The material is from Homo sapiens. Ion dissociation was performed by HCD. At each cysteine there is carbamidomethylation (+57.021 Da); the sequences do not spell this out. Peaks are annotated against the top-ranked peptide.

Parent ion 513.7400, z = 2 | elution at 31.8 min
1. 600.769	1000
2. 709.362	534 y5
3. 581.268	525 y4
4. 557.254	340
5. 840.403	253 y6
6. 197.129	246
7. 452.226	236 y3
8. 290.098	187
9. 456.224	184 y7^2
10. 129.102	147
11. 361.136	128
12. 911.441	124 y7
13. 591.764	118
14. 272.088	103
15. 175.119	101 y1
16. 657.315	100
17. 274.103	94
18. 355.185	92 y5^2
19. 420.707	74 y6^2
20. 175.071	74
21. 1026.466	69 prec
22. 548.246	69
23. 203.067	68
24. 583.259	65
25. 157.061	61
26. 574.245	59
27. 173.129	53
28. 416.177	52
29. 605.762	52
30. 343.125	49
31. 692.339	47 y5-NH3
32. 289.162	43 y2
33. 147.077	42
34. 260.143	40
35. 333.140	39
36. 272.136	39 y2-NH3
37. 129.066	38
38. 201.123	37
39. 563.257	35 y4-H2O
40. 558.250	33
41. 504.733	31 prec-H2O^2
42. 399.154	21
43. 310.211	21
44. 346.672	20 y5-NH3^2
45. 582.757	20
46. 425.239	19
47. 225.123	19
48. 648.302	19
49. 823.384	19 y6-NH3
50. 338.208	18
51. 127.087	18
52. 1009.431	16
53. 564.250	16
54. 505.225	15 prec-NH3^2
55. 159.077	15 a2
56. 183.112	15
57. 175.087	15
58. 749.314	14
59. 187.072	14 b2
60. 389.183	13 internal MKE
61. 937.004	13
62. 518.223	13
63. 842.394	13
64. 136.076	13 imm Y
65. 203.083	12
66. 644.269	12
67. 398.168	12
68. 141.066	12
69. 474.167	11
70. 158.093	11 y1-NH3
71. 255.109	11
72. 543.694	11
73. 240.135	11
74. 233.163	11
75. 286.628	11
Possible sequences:
1. DAMKEYNR	0.99
PTMs: none
Elemental formula: C42H67N13O15S
Precursor mass error: +5.3 ppm
Matched intensity: 41%
Cleavages seen: 7 of 7
Protein match: Inositol polyphosphate-5-phosphatase A (INPP5A, Q14642)
Position in protein: 79-86
Neutral mass: 1025.465 Da
Order not shown by the fragments: none